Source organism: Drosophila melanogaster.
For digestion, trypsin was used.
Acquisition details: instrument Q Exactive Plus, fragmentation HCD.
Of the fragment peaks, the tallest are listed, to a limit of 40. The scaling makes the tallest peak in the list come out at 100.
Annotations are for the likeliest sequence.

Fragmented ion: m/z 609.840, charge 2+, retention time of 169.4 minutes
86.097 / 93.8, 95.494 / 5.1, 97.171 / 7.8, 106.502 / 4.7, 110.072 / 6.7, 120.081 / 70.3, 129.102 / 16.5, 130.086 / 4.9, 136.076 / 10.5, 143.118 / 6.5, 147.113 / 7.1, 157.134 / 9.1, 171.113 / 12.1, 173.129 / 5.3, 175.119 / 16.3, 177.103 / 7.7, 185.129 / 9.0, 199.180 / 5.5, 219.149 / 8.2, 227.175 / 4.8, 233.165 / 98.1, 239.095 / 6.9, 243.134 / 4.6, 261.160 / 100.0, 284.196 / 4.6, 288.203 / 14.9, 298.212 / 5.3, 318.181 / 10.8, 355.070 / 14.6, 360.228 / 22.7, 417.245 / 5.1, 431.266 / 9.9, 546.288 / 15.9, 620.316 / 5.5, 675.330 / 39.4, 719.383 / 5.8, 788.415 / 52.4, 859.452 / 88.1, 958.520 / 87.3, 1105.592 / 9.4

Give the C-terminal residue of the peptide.
Arginine, written R.

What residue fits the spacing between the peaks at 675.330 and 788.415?
The gap is 113.085, which matches leucine or isoleucine (L/I), residue mass 113.084.

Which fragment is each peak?
175.119 [y(1) +R] | 288.203 [y(2) +L] | 417.245 [y(3) +E] | 546.288 [y(4) +E] | 675.330 [y(5) +E] | 788.415 [y(6) +L] | 859.452 [y(7) +A] | 958.520 [y(8) +V] | 1105.592 [y(9) +F] | 261.160 [b(2) +LF] | 360.228 [b(3) +V] | 431.266 [b(4) +A] | 233.165 [a(2)] | 143.118 [VA-CO internal] | 157.134 [AL-CO internal] | 171.113 [VA internal] | 185.129 [AL internal] | 243.134 [LE internal] | 284.196 [VAL internal] | 318.181 [FVA internal] | 86.097 [immonium L/I] | 120.081 [immonium F]

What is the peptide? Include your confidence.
{"LFVALEEELR": "99%"}

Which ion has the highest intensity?
At m/z 261.160: b(2), corresponding to the first 2 residues (LF), charge 1+.